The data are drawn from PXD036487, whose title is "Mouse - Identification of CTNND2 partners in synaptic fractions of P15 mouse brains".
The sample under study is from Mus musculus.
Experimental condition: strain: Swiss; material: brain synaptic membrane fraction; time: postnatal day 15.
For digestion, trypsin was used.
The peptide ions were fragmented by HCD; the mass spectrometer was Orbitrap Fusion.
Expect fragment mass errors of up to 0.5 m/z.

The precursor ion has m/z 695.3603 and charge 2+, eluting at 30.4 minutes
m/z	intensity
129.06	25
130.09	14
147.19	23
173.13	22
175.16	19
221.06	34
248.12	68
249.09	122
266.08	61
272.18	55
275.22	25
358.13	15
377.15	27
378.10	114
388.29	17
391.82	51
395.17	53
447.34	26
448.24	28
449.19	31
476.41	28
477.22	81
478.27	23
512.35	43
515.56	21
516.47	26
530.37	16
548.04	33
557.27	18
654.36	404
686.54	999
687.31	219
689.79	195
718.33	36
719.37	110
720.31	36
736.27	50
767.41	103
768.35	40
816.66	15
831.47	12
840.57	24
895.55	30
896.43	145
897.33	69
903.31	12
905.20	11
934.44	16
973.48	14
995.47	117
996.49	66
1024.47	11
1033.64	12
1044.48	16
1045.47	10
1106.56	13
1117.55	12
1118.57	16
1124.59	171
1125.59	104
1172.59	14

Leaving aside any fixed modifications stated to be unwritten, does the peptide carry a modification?
Nope.

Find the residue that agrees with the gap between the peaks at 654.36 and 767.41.
The step is 113.05; leucine or isoleucine (L/I) has residue mass 113.08 and matches it.

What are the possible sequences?
* QHEVEIPSPTPR	99%

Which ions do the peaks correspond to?
| m/z | ion |
|---|---|
| 248.12 | b2-H2O |
| 249.09 | b2-NH3 |
| 266.08 | b2 |
| 272.18 | y2 |
| 377.15 | b3-H2O |
| 378.10 | b3-NH3 |
| 395.17 | b3 |
| 477.22 | b4-NH3 |
| 478.27 | b4-NH3 isotope |
| 557.27 | y5 |
| 654.36 | y6 |
| 686.54 | p-H2O^2 |
| 718.33 | b6-H2O |
| 719.37 | b6-NH3 |
| 720.31 | b6-NH3 isotope |
| 736.27 | b6 |
| 767.41 | y7 |
| 768.35 | y7 isotope |
| 896.43 | y8 |
| 897.33 | y8 isotope |
| 995.47 | y9 |
| 996.49 | y9 isotope |
| 1118.57 | b10 |
| 1124.59 | y10 |
| 1125.59 | y10 isotope |